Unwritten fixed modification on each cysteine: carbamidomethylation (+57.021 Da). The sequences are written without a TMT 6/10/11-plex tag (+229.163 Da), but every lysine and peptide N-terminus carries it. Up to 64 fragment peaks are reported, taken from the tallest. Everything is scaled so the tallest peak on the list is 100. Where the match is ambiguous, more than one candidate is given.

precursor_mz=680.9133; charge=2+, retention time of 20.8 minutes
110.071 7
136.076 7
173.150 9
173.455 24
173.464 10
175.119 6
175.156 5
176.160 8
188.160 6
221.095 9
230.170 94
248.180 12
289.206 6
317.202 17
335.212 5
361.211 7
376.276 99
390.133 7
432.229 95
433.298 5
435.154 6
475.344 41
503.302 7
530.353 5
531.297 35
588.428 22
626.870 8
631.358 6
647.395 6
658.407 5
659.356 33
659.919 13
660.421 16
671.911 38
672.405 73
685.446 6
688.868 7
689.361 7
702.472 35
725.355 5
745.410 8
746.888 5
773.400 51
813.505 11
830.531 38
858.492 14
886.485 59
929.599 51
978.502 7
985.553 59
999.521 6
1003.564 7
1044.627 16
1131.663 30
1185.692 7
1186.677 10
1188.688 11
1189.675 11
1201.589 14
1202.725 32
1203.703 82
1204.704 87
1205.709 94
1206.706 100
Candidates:
- SDVQNLVK, probability 99%
Mods: only the fixed ones; Formula: C54[13C]8H107N13[15N]2O18; Calculated monoisotopic mass: 1359.8128 Da; Mass error: -0.5 ppm; Share of listed intensity explained: 56%; Bond coverage: 7 of 7; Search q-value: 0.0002; From protein: Cilia- and flagella-associated protein 206 (CFAP206, Q8IYR0); Organism: Homo sapiens; Observed mass: 1359.812 Da; Order not shown by the fragments: none
Explained peaks: cleaved tag 230.170; a1 289.206; b1 317.202; y1 376.276; b2 432.229; y2 475.344; a3 503.302; b3 531.297; y3 588.428; a4 631.358; b4 659.356; precursor-18^2 671.911; precursor-17^2 672.405; y4-17 685.446; y4 702.472; b5 773.400; y5-17 813.505; y5 830.531; a6 858.492; b6 886.485; y6 929.599; b7 985.553; y7 1044.627

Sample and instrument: The sample was prepared from Homo sapiens. Sample details: material: sperm from semen; clinical group: normal. The protease used was trypsin. Run on Orbitrap Fusion, fragmented with HCD.